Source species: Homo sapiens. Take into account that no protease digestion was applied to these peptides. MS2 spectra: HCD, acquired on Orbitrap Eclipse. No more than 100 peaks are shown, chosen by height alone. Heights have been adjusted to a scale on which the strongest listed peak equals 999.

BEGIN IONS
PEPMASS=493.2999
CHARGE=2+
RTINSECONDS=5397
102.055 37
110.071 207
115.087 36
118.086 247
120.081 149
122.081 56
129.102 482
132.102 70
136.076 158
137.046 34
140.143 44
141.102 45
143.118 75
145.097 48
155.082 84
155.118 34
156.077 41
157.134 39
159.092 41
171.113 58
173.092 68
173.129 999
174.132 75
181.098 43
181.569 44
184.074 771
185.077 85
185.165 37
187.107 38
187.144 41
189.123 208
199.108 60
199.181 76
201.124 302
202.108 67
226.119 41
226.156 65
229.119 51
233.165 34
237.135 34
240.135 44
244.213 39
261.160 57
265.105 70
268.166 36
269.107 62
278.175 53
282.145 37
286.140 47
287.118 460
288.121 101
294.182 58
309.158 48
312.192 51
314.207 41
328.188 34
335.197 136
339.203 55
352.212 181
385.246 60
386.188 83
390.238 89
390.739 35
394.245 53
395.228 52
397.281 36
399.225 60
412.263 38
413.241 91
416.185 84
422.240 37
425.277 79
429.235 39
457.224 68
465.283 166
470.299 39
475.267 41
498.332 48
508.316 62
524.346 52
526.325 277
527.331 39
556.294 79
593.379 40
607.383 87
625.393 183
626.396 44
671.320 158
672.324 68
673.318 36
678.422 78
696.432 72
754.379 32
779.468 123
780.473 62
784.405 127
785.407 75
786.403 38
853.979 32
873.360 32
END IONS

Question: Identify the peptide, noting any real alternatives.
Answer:
* TPTILVATAV (prob. 0.98)

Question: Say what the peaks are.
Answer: y1 (118.086), a2 (171.113), b2-H2O (181.098), y2 (189.123), b2 (199.108), b3-H2O (282.145), a4 (385.246), b4-H2O (395.228), b4 (413.241), a5 (498.332), b5-H2O (508.316), b5 (526.325), b5 M+1 (527.331), b6-H2O (607.383), b6 (625.393), b6 M+1 (626.396), b7-H2O (678.422), b7 (696.432), b8-H2O (779.468), b8-H2O M+1 (780.473)

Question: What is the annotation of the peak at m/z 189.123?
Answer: The ion y2 accounts for m/z 189.123: the last 2 residues (AV), charge 1+.